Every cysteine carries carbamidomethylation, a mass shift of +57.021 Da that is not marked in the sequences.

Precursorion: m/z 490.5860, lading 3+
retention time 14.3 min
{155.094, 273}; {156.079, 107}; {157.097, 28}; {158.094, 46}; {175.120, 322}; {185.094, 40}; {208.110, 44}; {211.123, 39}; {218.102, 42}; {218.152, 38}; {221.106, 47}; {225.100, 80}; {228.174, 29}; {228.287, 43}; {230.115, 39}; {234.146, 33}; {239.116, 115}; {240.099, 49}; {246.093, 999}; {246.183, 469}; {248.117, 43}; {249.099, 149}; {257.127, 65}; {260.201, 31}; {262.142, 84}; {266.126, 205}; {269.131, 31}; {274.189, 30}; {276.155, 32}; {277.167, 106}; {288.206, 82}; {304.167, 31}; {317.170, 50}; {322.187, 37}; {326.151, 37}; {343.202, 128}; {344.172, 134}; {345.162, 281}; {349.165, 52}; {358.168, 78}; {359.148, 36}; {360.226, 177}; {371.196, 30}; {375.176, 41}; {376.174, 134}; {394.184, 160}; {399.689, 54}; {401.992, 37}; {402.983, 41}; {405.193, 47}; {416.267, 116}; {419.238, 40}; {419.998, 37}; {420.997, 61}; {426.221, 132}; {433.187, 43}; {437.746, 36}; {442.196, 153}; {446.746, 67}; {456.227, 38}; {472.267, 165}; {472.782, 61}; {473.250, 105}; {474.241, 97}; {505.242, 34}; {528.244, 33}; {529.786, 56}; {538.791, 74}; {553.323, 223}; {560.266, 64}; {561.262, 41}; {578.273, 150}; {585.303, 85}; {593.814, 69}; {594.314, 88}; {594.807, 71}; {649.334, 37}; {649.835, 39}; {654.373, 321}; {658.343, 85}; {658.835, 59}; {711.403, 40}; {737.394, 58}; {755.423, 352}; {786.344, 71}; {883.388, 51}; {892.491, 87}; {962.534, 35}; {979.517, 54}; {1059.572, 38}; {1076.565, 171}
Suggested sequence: HQQPSHTTHQIR, probability 99%
Modifications: none
Molecular formula: C61H96N24O19
Calculated mass: 1468.7284 Da
Precursor mass error: +5.3 ppm
Explained intensity: 39%
Bond coverage: 10 of 11
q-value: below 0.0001
Protein match: 97 kDa heat shock protein (101745384, A0A8R2C6R9)
Location: 775-786
Protein's organism: Bombyx mori
Precursor neutral mass: 1468.736 Da
Residues the ladder does not order: H1-Q2
Fragment matches:
  175.120 y1
  288.206 y2
  416.267 y3
  553.323 y4
  277.167 y4²⁺
  654.373 y5
  755.423 y6
  892.491 y7
  446.746 y7²⁺
  979.517 y8
  1076.565 y9
  538.791 y9²⁺
  266.126 b2
  394.184 b3
  578.273 b5
  358.168 b6²⁺
  158.094 y1-NH3
  437.746 y7-H2O²⁺
  529.786 y9-H2O²⁺
  593.814 y10-H2O²⁺
  594.314 y10-NH3²⁺
  658.343 y11-NH3²⁺
  248.117 b2-H2O
  249.099 b2-NH3
  376.174 b3-H2O
  560.266 b5-H2O
  349.165 b6-H2O²⁺
  399.689 b7-H2O²⁺
  326.151 internal SHT

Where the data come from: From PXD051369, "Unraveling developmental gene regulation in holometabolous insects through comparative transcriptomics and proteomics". The sample material stems from Bombyx mori. The enzyme used for digestion was trypsin. MS2 spectra: HCD, acquired on Orbitrap Exploris 480.